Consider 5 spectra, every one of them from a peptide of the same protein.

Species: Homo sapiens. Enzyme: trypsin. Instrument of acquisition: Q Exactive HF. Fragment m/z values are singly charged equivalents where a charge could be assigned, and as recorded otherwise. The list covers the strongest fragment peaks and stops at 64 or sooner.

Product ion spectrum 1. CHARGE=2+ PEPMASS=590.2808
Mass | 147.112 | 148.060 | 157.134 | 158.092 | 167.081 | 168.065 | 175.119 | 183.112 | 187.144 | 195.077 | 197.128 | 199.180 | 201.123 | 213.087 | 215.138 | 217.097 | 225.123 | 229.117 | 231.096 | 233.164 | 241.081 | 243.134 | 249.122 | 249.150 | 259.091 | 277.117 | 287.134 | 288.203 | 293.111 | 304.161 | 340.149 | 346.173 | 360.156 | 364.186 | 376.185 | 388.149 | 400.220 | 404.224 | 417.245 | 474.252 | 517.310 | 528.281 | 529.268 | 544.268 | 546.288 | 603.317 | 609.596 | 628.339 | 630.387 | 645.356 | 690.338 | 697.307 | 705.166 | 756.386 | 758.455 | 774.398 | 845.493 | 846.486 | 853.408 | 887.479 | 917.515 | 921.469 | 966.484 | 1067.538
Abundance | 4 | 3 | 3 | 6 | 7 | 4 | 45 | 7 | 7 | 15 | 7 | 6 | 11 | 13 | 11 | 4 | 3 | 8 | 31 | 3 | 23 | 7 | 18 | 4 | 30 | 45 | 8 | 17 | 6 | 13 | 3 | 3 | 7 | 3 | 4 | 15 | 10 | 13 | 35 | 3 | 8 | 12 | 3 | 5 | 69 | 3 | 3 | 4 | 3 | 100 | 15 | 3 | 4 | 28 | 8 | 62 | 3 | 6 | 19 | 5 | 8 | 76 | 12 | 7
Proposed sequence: EEFEVELER - confident
Peaks accounted for:
- 645.356: y5
- 921.469: y7
- 546.288: y4
- 774.398: y6
- 277.117: int(EF)
- 175.119: y1
- 417.245: y3
- 231.096: a2
- 259.091: b2
- 756.386: y6-18
- 241.081: b2-18
- 249.122: int(EF-28)
- 388.149: b3-18
- 304.161: y2
- 528.281: y4-18
- 201.123: int(EV-28)
- 215.138: int(EL-28)
- 400.220: y3-17
- 229.117: int(EV)
- 287.134: y2-17
- 243.134: int(EL)
- 158.092: y1-17
- 376.185: int(FEV)
- 225.123: int(EL-18)

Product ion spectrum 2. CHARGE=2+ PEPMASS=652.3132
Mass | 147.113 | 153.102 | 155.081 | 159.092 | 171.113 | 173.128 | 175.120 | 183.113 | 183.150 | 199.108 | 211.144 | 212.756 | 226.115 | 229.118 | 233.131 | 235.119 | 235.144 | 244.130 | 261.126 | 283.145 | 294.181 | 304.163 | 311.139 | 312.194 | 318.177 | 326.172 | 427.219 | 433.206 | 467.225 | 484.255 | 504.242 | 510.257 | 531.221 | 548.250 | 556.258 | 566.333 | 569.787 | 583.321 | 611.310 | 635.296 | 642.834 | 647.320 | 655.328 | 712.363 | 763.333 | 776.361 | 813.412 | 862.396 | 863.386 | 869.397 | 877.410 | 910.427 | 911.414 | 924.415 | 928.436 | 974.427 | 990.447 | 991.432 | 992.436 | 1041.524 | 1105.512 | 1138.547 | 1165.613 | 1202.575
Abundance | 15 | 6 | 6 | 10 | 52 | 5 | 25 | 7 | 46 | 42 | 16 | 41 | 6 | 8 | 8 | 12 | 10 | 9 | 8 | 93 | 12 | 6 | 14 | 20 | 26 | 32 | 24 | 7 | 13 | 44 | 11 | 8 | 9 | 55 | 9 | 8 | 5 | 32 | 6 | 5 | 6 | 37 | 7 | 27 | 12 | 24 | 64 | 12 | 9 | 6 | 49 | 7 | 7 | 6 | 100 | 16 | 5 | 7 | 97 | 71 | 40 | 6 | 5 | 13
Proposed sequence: TPLDTEVPM[Oxidation]ER - confident
Peaks accounted for:
- 928.436: y8-64
- 992.436: y8
- 1041.524: y9-64
- 813.412: y7-64
- 548.250: y4
- 171.113: a2
- 877.410: y7
- 484.255: y4-64
- 199.108: b2
- 1105.512: y9
- 647.320: y5
- 326.172: int(PLD)
- 583.321: y5-64
- 712.363: y6-64
- 175.120: y1
- 776.361: y6
- 427.219: b4
- 312.194: b3
- 974.427: y8-18
- 1202.575: y10
- 294.181: b3-18
- 531.221: y4-17
- 510.257: b5-18
- 655.328: int(PLDTEV)
- 304.163: y2

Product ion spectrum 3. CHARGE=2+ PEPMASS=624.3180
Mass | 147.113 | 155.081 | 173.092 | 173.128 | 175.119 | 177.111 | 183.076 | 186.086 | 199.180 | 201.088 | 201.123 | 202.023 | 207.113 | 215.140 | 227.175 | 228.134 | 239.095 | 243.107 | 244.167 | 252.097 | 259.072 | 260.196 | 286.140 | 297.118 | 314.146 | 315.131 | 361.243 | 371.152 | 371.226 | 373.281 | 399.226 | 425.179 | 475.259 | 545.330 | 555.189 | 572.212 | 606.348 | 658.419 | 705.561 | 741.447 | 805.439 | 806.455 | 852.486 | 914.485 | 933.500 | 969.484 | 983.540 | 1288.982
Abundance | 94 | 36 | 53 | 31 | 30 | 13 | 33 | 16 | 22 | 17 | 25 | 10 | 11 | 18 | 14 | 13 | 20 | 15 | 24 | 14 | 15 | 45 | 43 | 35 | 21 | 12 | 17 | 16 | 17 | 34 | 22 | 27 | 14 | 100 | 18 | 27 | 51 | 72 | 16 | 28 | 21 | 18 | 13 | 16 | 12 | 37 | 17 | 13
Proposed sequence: EANQM[Oxidation]LGDLIK - confident
Peaks accounted for:
- 545.330: y5
- 147.113: y1
- 658.419: y6
- 173.092: a2
- 260.196: y2
- 286.140: int(LGD)
- 297.118: b3-18
- 373.281: y3
- 183.076: b2-18
- 741.447: y7-64
- 425.179: b4-18
- 572.212: b5-18
- 199.180: int(LI-28)
- 399.226: int(LGDL)
- 314.146: int(ANQ)
- 805.439: y7
- 201.088: b2
- 186.086: int(AN)
- 243.107: int(NQ)
- 227.175: int(LI)
- 933.500: y8
- 315.131: b3

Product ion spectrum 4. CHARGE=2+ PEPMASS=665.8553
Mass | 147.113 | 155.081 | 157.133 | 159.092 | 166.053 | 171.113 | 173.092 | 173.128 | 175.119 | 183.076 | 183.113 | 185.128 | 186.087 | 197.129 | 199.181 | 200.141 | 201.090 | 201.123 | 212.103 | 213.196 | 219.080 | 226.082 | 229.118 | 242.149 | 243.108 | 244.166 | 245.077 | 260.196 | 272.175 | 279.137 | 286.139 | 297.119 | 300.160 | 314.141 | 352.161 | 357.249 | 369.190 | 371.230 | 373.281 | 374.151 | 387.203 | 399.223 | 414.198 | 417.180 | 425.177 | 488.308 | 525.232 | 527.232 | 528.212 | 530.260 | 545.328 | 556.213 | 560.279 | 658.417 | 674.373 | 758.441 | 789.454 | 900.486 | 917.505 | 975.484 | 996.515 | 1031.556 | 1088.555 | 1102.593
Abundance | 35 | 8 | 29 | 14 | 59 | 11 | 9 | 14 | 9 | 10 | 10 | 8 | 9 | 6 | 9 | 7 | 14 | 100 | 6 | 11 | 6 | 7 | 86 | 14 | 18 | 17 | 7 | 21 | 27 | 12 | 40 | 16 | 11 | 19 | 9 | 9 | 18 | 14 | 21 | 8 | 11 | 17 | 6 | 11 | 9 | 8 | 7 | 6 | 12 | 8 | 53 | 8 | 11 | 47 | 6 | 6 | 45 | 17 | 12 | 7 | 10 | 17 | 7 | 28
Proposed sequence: VEANQMLGDLIK - confident
Peaks accounted for:
- 201.123: a2
- 229.118: b2
- 545.328: y5
- 658.417: y6
- 789.454: y7
- 286.139: int(LGD)
- 147.113: y1
- 1102.593: y10
- 260.196: y2
- 373.281: y3
- 243.108: int(NQ)
- 399.223: int(LGDL)
- 1031.556: y9
- 900.486: y8-17
- 917.505: y8
- 417.180: int(MLGD)
- 171.113: int(LG)
- 186.087: int(AN)
- 374.151: int(NQM)
- 488.308: y4
- 525.232: b5-17
- 414.198: b4

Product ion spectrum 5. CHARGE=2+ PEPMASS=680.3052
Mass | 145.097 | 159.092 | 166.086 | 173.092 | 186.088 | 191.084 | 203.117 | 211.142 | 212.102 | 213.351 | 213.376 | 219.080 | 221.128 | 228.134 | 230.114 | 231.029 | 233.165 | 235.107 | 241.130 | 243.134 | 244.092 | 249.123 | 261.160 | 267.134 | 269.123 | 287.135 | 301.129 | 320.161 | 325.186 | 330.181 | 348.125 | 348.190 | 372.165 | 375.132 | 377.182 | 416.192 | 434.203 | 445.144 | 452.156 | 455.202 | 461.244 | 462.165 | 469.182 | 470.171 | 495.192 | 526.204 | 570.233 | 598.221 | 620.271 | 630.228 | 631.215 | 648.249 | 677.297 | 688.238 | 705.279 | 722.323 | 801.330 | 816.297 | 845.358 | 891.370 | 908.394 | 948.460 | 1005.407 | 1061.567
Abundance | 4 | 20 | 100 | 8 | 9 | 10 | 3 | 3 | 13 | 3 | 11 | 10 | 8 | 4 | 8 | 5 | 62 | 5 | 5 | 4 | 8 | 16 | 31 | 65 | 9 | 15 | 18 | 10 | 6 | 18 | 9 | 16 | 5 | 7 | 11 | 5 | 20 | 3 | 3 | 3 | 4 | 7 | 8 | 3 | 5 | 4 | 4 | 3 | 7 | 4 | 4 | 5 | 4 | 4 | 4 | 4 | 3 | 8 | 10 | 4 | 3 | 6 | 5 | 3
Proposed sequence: LFSMENWGGATF - confident
Peaks accounted for:
- 166.086: y1
- 267.134: y2
- 233.165: a2
- 261.160: b2
- 159.092: W immonium
- 434.203: y5-18
- 301.129: int(NW)
- 330.181: b3-18
- 249.123: y2-18
- 348.190: b3
- 287.135: int(GGAT)
- 212.102: int(GAT-18)
- 377.182: y4-18
- 219.080: int(SM)
- 191.084: int(SM-28)
- 320.161: y3-18
- 186.088: int(GGA)
- 348.125: int(SME)
- 230.114: int(GAT)
- 244.092: int(EN)
- 173.092: int(AT)
- 462.165: int(SMEN)
- 375.132: int(MEN)
- 235.107: int(FS)
- 1005.407: b9-17
- 495.192: int(FSME)
- 372.165: int(WGGA)
- 891.370: b7-17
- 722.323: b6
- 145.097: int(AT-28)
- 908.394: b7

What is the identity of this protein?
Pyruvate carboxylase, mitochondrial (PC, P11498).

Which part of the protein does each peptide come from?
LFSMENWGGATF (601-612), TPLDTEVPMER (820-830), VEANQMLGDLIK (895-906), EANQMLGDLIK (896-906), EEFEVELER (1046-1054).

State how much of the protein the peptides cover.
That is 44 of 1178 residues, so 4%.